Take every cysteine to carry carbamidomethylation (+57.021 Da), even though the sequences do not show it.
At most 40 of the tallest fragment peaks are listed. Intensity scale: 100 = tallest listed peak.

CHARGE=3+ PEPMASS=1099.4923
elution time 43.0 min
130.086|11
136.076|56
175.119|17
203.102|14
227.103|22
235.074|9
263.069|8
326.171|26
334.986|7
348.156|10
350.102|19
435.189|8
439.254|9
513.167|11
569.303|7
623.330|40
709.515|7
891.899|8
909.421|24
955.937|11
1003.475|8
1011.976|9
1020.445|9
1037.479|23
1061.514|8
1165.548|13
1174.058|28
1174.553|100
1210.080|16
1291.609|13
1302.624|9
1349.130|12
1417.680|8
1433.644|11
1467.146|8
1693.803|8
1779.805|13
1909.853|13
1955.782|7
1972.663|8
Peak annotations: 1174.553 is y9; 136.076 is Imm-Y; 623.330 is y4; 326.171 is internal PEV; 909.421 is y7; 1037.479 is y8; 227.103 is internal PE; 350.102 is internal SM[Oxidation]D; 175.119 is y1; 1210.080 is y20^2+; 203.102 is b2; 1909.853 is y15; 1291.609 is y21^2+; 1165.548 is y19-H2O^2+; 1349.130 is y22^2+; 513.167 is internal YSM[Oxidation]D; 348.156 is b3-H2O; 1011.976 is y16^2+; 1302.624 is y10; 439.254 is internal PEVL; 235.074 is internal SM[Oxidation]; 1020.445 is y8-NH3; 1061.514 is y17^2+; 1417.680 is y11; 263.069 is internal M[Oxidation]D; 1003.475 is y16-NH3^2+; 435.189 is b4-H2O; 1693.803 is y13
ID: TTYSM[Oxidation]DYAPEVLESFEN[Deamidated]KHQGNDYWVR
How sure: probable, 95%
Formula: C146H206N36O50S
Calculated mass: 3295.4404 Da
Error: +4.4 ppm
Matched intensity: 80%
Cleavages seen: 15 of 26
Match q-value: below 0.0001
Source protein: NADPH-dependent 7-cyano-7-deazaguanine reductase (queF, A0A0H5B2C2)
Taxon: Prevotella intermedia
Residues the ladder does not order: Y3-M5, A8-E10, E13-S14, F15-E16, G21-D23, Y24-V26

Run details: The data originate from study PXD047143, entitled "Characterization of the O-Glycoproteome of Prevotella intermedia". Sampled organism(s): Prevotella intermedia ATCC 25611 = DSM 20706. Cleaved with trypsin. Spectrometer: Orbitrap Fusion Lumos.